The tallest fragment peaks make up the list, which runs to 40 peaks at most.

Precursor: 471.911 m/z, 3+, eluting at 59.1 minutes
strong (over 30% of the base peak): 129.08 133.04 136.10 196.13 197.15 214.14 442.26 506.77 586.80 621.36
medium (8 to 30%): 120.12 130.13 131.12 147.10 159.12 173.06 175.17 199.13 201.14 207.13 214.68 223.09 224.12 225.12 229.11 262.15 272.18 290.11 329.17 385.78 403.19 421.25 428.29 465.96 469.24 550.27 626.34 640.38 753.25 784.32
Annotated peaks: [(175.17, "y1"), (272.18, "y2"), (428.29, "y3"), (214.68, "y3 2+"), (329.17, "y5 2+"), (385.78, "y6 2+"), (442.26, "y7 2+"), (506.77, "y8 2+"), (586.80, "y9 2+"), (626.34, "b5-H2O"), (214.14, "a2"), (465.96, "p-H2O 3+")]
First choice: QIC(cam)ELLNDRPR [near certain]
Theoretical neutral mass: 1412.7194 Da | Explained intensity: 36% | Cleavages seen: 8 of 10 | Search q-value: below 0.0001 | Source protein: ENTH domain-containing protein (AB1Y20_006029, A0AB34J237) | Location: 181-191 | Species: Prymnesium parvum | Observed mass: 1412.711 Da | Order not shown by the fragments: Q1-I2, N7-D8

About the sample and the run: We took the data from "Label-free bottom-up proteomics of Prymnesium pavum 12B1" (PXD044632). In terms of species, the sample is from Prymnesium parvum. Sample details: strain: 12B1; material: lyophilized cell pellet; extract: tryptic peptides (urea/SDS lysate). The sample was digested using trypsin. The instrument was Orbitrap Fusion, and the fragmentation method was HCD. Fragment m/z values are accurate only to about 0.5.